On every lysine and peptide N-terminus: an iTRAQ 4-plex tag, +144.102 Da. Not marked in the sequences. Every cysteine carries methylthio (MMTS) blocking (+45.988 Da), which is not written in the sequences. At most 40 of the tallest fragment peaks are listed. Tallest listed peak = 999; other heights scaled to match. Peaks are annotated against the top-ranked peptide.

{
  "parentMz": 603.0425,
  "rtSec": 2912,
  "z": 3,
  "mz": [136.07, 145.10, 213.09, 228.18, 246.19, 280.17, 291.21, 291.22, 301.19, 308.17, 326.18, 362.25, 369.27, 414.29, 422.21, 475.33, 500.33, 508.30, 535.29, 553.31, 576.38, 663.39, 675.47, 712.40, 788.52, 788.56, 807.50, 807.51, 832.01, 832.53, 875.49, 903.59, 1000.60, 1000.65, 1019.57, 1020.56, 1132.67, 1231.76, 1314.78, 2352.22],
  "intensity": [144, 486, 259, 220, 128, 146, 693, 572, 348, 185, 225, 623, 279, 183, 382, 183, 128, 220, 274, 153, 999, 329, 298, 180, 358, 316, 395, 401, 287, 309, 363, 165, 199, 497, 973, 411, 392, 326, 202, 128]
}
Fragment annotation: y4+ (576.38) | b6+ (1019.57) | y2+ (362.25) | y1+ (291.22) | b4+ (807.50) | b7+ (1132.67) | b2+ (422.21) | y6+ (788.52) | b3+ (535.29) | b9-H2O+ (1314.78) | y8+ (1000.60) | b1+ (308.17) | y3+ (475.33)
Best hit: YNIKPDLVTLAK 0.99
Modified residues: only the fixed ones
Molecular formula: C76[13C]9H143N18[15N]3O21
Theoretical neutral mass: 1806.0980 Da
Intensity explained: 43%
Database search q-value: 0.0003

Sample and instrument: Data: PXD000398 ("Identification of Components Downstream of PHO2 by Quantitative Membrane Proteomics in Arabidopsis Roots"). Sample source (organism): Arabidopsis thaliana. Experimental condition: material: root; fraction: SCX fraction 48. Digest: trypsin. Acquired on TripleTOF 5600.